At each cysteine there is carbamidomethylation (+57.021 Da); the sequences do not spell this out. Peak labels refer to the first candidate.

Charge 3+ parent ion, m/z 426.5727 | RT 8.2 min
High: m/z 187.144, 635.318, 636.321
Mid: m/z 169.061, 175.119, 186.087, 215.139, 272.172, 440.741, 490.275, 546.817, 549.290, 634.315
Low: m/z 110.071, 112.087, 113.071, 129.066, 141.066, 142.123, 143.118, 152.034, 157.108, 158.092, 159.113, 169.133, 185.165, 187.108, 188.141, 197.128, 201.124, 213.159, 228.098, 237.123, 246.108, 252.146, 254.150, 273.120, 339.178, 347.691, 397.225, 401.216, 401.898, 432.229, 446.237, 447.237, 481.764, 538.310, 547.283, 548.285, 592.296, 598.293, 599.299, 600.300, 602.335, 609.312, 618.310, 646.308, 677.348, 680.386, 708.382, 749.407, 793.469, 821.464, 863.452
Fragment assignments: 175.12 [y1 +R] | 272.17 [y2 +P] | 401.22 [y3 +E] | 347.69 [y5^2 +HR] | 397.23 [y6^2 +V] | 440.74 [y7^2 +S] | 490.28 [y8^2 +V] | 546.82 [y9^2 +I] | 186.09 [b2 +GQ] | 157.11 [y1-H2O] | 677.35 [y5-NH3] | 339.18 [y5-NH3^2] | 863.45 [y7-NH3] | 432.23 [y7-NH3^2] | 481.76 [y8-NH3^2] | 538.31 [y9-NH3^2] | 602.34 [y10-NH3^2] | 169.06 [b2-NH3] | 158.09 [a2] | 110.07 [H immonium] | 112.09 [R-NH3 immonium]
Ranking:
  GQIVSVHREPR (confident)
Modified residues: none; Matched intensity: 32%; Cleavages seen: 8 of 10; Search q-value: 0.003; Neutral mass: 1276.696 Da; Order not shown by the fragments: G1-Q2, H7-R8

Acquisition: The protease used was trypsin. Instrument used: Q Exactive.